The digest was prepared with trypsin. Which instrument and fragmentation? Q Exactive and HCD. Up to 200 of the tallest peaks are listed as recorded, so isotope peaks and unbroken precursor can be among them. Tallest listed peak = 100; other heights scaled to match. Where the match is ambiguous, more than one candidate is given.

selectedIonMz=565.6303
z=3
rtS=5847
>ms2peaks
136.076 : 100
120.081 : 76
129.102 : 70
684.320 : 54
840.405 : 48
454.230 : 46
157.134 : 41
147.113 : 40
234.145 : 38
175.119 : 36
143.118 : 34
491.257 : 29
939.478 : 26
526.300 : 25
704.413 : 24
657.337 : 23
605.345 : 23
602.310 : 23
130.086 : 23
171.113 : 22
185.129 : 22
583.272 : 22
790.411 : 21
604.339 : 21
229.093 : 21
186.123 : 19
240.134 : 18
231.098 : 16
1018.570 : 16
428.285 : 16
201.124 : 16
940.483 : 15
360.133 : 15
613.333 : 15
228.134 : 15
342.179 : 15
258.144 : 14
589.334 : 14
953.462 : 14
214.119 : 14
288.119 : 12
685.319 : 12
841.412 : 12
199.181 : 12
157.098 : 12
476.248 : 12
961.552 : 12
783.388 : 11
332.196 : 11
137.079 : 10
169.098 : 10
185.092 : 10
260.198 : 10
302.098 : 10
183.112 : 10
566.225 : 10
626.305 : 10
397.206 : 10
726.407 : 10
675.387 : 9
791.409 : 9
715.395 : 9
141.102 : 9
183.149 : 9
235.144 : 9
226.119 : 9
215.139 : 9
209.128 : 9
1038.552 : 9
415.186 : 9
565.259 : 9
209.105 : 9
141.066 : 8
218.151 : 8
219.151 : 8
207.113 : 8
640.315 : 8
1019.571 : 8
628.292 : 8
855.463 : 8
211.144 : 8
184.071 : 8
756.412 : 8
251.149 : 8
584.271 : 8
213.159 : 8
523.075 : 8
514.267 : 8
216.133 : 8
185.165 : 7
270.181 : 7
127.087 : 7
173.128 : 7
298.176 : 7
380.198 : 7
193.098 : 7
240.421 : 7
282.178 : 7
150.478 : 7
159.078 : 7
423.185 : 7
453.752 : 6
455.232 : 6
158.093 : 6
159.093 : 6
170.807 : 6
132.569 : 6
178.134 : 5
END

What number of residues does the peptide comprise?
Its length is 16 residues.

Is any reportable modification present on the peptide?
Modifications to report: none.

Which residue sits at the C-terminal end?
Lysine, symbol K.

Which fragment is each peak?
147.113,y1 +K
234.145,y2 +S
397.206,y3 +Y
454.230,y4 +G
583.272,y5 +E
684.320,y6 +T
783.388,y7 +V
840.405,y8 +G
939.478,y9 +V
1038.552,y10 +V
185.129,b2 +AL
526.300,b5 +INN
657.337,b6 +M
756.412,b7 +V
129.102,y1-H2O
130.086,y1-NH3
216.133,y2-H2O
640.315,b6-NH3
157.134,a2
240.134,GVT-H2O internal
258.144,GVT internal
288.119,TEG internal
342.179,INN internal
360.133,NNM internal
136.076,imm. Y
137.079,imm. Y iso1
455.232,y4 iso1
584.271,y5 iso1
685.319,y6 iso1
841.412,y8 iso1
940.483,y9 iso1

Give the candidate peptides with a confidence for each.
ALINNMVVGVTEGYSK (0.99)

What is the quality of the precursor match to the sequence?
Since the calculated m/z is 565.6309, the error works out to -1.1 ppm.

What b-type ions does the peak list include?
b2, b5, b6 and b7.